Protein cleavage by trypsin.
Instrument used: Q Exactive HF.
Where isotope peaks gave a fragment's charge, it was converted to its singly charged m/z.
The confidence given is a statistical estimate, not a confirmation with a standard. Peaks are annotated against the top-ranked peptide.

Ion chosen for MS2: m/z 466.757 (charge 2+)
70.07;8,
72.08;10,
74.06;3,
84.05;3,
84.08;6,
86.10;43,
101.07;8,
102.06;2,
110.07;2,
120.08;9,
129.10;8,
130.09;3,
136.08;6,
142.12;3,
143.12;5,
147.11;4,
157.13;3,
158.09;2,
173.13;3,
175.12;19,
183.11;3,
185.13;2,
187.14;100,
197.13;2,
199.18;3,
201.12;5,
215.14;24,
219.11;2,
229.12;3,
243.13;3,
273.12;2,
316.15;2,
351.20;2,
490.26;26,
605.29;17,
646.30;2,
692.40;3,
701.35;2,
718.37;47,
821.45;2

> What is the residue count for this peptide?
A total of 8 residues.

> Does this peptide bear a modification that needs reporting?
The answer is no.

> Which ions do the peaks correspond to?
  175.12 y1
  490.26 y4
  605.29 y5
  718.37 y6
  215.14 b2
  158.09 y1-NH3
  273.12 y2-NH3
  701.35 y6-NH3
  197.13 b2-H2O
  74.06 a1
  187.14 a2
  173.13 internal SL-CO
  183.11 internal SL-H2O
  201.12 internal SL
  229.12 internal LD
  316.15 internal LDS
  86.10 imm L/I

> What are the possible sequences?
TILDSLDR
Confidence in the match: confident
Not ruled out: -

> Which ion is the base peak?
Peak at m/z 187.14, assigned a2: the first 2 residues (TI), charge 1+, minus CO.

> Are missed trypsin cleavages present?
Zero missed sites.

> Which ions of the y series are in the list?
y1, y4, y5 and y6.